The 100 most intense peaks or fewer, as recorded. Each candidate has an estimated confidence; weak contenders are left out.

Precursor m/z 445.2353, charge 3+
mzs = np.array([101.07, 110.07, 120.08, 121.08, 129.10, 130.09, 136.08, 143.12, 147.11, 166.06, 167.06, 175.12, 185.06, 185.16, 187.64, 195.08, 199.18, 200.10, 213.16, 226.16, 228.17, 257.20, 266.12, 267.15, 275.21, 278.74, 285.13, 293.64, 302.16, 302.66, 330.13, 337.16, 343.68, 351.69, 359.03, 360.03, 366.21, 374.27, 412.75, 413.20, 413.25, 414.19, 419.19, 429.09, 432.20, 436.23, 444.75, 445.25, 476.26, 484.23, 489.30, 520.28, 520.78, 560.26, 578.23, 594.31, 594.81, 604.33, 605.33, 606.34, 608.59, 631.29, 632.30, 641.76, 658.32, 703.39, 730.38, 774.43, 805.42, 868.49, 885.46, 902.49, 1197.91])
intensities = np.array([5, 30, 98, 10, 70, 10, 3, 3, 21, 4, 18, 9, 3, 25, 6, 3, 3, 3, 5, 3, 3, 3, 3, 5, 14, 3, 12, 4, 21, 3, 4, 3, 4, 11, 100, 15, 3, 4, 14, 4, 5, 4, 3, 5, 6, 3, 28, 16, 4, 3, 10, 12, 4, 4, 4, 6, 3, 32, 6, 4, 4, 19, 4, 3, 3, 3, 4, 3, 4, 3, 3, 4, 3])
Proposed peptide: FFHQAVDDVKK (high)
Theoretical neutral mass: 1332.6826 Da; Precursor error: +1.1 ppm; Matched intensity: 55%; Protein match: Sorting nexin-27 (SNX27, Q96L92); Residues: 380-390; Organism: Homo sapiens; Measured neutral mass: 1332.684 Da
Marked peaks:
120.08 imm. F
129.10 y1-H2O
604.33 y5
110.07 imm. H
147.11 y1
631.29 b5
275.21 y2
520.28 y9^2+
285.13 internal-FH
130.09 y1-NH3
121.08 imm. F M+1
489.30 y4
432.20 b3
187.64 y3^2+
605.33 y5 M+1
101.07 imm. Q
267.15 a2
902.49 y8
374.27 y3
606.34 y5 M+2
730.38 b6
330.13 internal-VDD
414.19 b3-H2O
560.26 b4
520.78 y9^2+ M+1
632.30 b5 M+1
228.17 internal-VK
703.39 y6
885.46 y8-NH3
774.43 y7
257.20 y2-H2O
337.16 internal-HQA
200.10 internal-QA
266.12 internal-HQ
484.23 internal-FHQA
436.23 internal-HQAV

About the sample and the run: Sample origin: Homo sapiens. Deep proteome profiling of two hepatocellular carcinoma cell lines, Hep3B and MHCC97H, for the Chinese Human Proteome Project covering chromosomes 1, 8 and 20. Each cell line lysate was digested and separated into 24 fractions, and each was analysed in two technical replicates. Conditions of this sample: run type: fraction series; strain: MHCC97H; material: cells; health: hepatocellular carcinoma; method: Q Exactive, data-dependent LC-MS/MS; fraction: fraction 8. Spectra were acquired by HCD fragmentation.